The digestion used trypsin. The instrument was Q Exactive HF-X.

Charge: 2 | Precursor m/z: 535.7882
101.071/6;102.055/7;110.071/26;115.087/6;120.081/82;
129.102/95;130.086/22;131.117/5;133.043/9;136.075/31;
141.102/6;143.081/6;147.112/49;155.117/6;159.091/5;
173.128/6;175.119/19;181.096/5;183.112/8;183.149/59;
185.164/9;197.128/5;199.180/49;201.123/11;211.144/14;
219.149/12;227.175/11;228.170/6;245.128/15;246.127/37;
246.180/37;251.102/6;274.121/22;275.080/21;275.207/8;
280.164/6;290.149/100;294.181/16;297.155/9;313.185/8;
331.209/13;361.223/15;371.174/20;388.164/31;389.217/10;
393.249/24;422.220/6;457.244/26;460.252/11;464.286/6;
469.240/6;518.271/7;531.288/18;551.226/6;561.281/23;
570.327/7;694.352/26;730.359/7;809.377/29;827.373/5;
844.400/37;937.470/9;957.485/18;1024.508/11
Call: ILNC(+57.02)IYFK
Assignment confidence: strong, 95%
PTMs: carbamidomethylation on C4
Theoretical neutral mass: 1069.5630 Da
Share of listed intensity explained: 41%
Bonds covered: 7 of 7
Observed mass: 1069.562 Da
Residues the ladder does not order: none
Explained peaks: 120.08: immonium F | 129.10: y1-18 | 130.09: y1-17 | 133.04: immonium C(cam) | 136.08: immonium Y | 147.11: y1 | 199.18: a2 | 227.18: b2 | 294.18: y2 | 388.16: LNC(+57.02) internal | 457.24: y3 | 551.23: NC(+57.02)IY internal | 570.33: y4 | 730.36: y5 | 827.37: y6-17 | 844.40: y6 | 957.49: y7